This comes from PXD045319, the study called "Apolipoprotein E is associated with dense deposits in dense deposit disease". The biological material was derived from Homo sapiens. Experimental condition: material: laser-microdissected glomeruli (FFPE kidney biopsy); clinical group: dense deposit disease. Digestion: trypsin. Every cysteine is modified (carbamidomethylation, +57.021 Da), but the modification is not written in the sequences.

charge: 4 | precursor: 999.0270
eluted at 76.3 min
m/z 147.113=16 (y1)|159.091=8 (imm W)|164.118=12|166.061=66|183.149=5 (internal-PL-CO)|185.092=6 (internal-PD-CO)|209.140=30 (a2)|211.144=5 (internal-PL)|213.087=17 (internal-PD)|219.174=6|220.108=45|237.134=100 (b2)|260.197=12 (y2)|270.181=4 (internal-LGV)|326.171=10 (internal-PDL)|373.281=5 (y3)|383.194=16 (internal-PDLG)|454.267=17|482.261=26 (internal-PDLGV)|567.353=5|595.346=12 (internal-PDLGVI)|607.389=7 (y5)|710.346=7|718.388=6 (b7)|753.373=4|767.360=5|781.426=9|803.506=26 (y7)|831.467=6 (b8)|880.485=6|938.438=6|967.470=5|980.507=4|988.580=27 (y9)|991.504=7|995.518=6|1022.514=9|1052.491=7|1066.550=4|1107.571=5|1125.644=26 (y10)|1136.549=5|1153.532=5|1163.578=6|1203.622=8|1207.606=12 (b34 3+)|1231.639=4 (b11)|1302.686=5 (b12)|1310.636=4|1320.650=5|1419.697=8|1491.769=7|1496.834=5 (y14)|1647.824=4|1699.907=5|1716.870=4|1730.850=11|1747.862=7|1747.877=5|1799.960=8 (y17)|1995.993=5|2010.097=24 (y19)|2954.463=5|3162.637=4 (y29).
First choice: VHPDLGVIWVDAHTDINTPLTTTSGNLHGQPVSFLLK
Probability correct: 0.90
Alternative assignments: none in contention
Mods: none | Calculated monoisotopic mass: 3992.0796 Da | Explained intensity: 57% | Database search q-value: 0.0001 | Protein: Arginase-1 (ARG1, P05089) | Species: Homo sapiens | Measured neutral mass: 3992.079 Da